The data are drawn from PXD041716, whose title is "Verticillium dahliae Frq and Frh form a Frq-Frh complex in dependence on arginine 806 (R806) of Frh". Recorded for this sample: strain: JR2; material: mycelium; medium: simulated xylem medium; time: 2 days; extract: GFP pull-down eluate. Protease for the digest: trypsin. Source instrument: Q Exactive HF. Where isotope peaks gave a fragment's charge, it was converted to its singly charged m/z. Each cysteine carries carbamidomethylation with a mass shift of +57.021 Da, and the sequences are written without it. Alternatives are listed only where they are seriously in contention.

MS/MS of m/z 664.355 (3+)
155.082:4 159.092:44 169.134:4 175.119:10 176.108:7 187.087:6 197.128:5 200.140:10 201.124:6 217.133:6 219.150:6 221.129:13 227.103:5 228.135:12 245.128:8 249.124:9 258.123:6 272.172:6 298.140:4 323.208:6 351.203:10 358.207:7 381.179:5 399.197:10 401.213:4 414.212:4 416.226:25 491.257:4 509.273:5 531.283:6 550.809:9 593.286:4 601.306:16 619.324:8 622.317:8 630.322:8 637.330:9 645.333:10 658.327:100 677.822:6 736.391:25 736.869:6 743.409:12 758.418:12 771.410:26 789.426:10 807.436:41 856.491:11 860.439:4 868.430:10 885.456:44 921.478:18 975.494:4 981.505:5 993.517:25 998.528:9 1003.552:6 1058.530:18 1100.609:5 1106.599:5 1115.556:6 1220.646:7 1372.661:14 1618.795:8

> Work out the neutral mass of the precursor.
Computed: 1990.043 Da. Method: (m/z − 1.00728) × 3.

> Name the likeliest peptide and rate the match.
PGPVGTGAVAWLNLGANPGSR (0.99)

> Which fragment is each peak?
{"b2": 155.082, "immonium W": 159.092, "int. PV-CO": 169.134, "y1": 175.119, "int. PV": 197.128, "int. LN-CO": 200.140, "int. LN": 228.135, "y2-NH3": 245.128, "int. AW": 258.123, "a4": 323.208, "b4": 351.203, "y4-NH3": 399.197, "int. WLN": 414.212, "y4": 416.226, "b6-H2O": 491.257, "b6": 509.273, "y6": 601.306, "b8-H2O": 619.324, "b8": 637.330, "y7": 658.327, "y8": 771.410, "b10-H2O": 789.426, "b10": 807.436, "y9-NH3": 868.430, "y9": 885.456, "y10-NH3": 981.505, "b11": 993.517, "b12": 1106.599, "b13": 1220.646}

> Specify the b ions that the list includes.
b2, b4, b6, b8, b10, b11, b12 and b13.

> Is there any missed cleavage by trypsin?
Missed sites: 0.

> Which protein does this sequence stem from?
Malate dehydrogenase (BJF96_g5212, A0A366NI16), residues 193 to 213.